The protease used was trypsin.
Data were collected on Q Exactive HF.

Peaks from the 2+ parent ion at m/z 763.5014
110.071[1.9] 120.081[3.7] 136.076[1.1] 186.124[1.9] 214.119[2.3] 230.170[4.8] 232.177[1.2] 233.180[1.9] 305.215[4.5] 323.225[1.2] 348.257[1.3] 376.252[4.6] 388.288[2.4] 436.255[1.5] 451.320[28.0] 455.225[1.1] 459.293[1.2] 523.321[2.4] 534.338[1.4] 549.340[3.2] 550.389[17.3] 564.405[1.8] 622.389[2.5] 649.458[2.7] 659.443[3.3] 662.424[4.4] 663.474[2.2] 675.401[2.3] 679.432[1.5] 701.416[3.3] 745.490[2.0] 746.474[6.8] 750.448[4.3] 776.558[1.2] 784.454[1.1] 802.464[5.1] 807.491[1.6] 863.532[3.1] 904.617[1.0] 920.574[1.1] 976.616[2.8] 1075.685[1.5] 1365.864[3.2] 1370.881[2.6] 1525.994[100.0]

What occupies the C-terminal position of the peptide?
K = lysine.

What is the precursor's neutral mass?
Computed: 1524.988 Da. Method: (m/z − 1.00728) × 2.

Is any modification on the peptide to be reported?
Yes, report a TMTpro tag on the N-terminus and a TMTpro tag on K8.

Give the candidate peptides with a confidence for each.
  [TMTpro]-AFVQILVK[TMTpro] - very strong

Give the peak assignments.
451.320 y1+; 550.389 y2+; 663.474 y3+; 776.558 y4+; 904.617 y5+; 376.252 b1+; 523.321 b2+; 622.389 b3+; 750.448 b4+; 863.532 b5+; 976.616 b6+; 1075.685 b7+; 348.257 a1+; 1525.994 prec+; 120.081 F immonium; 305.215 cleaved tag

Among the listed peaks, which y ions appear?
y1, y2, y3, y4 and y5.

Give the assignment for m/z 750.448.
m/z 750.448 corresponds to b4+, i.e. the first 4 residues (AFVQ), charge 1+.